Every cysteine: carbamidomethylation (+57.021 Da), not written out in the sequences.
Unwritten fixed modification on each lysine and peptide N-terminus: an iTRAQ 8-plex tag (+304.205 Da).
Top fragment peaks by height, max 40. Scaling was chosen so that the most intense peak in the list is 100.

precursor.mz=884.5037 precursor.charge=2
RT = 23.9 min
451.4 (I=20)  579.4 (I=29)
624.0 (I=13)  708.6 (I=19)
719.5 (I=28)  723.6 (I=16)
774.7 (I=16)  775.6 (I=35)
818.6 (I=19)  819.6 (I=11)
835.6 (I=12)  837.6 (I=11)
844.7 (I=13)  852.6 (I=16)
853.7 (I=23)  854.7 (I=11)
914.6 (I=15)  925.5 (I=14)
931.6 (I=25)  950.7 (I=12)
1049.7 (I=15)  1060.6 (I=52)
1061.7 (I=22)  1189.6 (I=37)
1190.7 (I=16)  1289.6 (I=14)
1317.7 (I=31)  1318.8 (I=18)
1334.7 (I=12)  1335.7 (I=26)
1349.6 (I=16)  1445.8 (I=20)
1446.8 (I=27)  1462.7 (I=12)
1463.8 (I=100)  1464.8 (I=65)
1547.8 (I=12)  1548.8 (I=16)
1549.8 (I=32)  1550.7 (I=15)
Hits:
  REEVLEEGAK (firm, 99%)
Precursor error: -3.4 ppm; Neutral mass: 1766.993 Da
Fragment assignments:
  451.4 y1
  579.4 y3
  624.0 b8++
  708.6 y4
  719.5 b3
  818.6 b4
  819.6 b4 isotope
  837.6 y5
  914.6 b5-NH3
  931.6 b5
  950.7 y6
  1049.7 y7
  1060.6 b6
  1061.7 b6 isotope
  1189.6 b7
  1190.7 b7 isotope
  1317.7 b9
  1318.8 b9 isotope

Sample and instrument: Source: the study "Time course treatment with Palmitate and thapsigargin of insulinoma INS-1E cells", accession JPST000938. In terms of species, the sample is from Rattus rattus. Experimental condition: material: INS-1E insulinoma cells; strain: INS-1E. Protease for the digest: trypsin. Mass spectrometer LTQ Orbitrap Velos, fragmentation CID. The fragment scans are low resolution (about ±0.5 m/z).